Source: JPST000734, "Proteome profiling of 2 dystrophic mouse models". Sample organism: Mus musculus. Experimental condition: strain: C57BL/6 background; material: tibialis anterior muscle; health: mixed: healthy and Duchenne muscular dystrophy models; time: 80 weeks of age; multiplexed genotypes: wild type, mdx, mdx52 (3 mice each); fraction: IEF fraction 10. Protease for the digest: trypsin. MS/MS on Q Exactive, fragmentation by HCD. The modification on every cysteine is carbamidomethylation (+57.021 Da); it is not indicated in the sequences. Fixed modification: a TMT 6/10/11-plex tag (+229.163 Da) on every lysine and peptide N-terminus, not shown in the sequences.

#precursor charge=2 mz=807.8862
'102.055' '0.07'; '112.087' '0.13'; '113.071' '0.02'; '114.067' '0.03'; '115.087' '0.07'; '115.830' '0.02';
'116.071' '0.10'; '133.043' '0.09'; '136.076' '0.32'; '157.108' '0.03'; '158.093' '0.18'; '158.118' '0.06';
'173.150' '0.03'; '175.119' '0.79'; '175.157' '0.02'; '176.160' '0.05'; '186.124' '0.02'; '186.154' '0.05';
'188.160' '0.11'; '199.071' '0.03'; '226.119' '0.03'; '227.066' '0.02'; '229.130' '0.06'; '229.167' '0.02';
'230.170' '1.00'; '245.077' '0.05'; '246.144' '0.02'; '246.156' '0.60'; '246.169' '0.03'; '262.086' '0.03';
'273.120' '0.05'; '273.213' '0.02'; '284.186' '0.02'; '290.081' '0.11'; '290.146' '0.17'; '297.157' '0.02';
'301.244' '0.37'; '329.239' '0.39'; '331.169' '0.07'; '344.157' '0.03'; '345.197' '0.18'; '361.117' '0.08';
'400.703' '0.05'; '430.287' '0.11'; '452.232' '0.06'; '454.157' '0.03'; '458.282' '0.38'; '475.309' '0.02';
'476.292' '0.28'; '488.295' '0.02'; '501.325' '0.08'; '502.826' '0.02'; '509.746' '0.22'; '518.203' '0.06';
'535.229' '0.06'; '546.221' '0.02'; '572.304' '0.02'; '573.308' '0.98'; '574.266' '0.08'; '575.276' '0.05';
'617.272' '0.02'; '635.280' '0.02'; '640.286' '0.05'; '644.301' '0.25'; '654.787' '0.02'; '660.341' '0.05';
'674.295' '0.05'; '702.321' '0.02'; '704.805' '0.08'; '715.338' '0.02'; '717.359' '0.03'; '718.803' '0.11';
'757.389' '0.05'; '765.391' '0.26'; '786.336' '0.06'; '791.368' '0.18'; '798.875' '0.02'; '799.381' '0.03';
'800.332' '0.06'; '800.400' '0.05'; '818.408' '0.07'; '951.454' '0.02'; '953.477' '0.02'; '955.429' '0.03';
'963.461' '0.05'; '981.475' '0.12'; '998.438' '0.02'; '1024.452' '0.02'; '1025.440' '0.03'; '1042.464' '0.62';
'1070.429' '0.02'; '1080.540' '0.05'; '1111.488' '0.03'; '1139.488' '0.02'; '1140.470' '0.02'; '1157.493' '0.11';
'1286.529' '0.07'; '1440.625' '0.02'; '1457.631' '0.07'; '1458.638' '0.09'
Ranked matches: {"VEN[Deamidated]SGTYVCEAR": "99%"}
Modifications: deamidation on N3 | Elemental formula: C64[13C]4H108N17[15N]O25S | Calculated mass: 1613.7558 Da | Precursor error: +1.3 ppm | Matched intensity: 66% | Source protein: Titin (Ttn, A2ASS6) | Position in protein: 5814-5825 | Residues whose order the peaks leave open: C9-E10
Annotated peaks: 102.055 imm. E, 112.087 imm. R-NH3, 133.043 imm. C(cam), 136.076 imm. Y, 157.108 y1-H2O, 158.093 y1-NH3, 175.119 y1, 227.066 internal EN[Deamidated]-H2O, 229.130 y2-NH3, 230.170 whole tag, 245.077 internal EN[Deamidated], 246.156 y2, 262.086 internal CE-CO, 290.081 internal CE, 301.244 a1, 329.239 b1, 361.117 internal CEA, 430.287 a2, 458.282 b2, 518.203 y4-NH3, 535.229 y4, 573.308 b3, 617.272 y5-NH3, 660.341 b4, 717.359 b5, 798.875 precursor-H2O²⁺, 799.381 precursor-H2O²⁺+i, 800.400 b6-H2O, 818.408 b6, 953.477 a7, 955.429 y8, 963.461 b7-H2O, 981.475 b7, 1024.452 y9-H2O, 1025.440 y9-NH3, 1042.464 y9, 1080.540 b8, 1139.488 y10-H2O, 1140.470 y10-NH3, 1157.493 y10, 1286.529 y11